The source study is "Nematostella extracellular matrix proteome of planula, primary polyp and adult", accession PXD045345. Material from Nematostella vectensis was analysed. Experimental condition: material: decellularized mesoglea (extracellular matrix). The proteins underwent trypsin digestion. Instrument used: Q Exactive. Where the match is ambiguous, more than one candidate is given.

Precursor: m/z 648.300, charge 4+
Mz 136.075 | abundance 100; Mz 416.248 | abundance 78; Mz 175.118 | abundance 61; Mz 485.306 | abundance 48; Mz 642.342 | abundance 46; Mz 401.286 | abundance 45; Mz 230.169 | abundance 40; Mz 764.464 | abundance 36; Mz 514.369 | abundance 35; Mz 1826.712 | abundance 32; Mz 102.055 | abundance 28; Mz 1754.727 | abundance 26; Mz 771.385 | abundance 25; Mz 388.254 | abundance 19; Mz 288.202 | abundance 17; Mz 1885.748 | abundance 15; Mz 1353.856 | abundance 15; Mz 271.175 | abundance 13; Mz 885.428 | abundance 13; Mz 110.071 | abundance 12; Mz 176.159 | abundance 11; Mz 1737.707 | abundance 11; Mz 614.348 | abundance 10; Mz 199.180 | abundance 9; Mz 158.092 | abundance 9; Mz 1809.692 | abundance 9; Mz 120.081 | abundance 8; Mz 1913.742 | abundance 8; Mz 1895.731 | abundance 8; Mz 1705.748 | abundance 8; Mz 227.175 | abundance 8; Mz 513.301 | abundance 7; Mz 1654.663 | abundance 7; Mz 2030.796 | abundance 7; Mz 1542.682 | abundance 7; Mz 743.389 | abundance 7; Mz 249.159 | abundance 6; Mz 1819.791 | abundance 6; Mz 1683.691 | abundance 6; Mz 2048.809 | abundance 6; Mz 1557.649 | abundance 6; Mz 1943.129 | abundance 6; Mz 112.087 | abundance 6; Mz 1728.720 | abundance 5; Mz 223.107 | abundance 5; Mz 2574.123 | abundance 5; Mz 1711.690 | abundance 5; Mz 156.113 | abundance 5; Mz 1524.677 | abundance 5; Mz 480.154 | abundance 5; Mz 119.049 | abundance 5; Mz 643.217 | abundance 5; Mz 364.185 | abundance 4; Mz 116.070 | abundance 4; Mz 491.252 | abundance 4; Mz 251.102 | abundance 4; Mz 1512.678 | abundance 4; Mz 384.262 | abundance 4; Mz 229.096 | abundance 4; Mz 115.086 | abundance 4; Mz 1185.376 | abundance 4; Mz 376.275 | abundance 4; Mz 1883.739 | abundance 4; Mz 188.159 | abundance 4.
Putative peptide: unidentified
Measured neutral mass: 2589.171 Da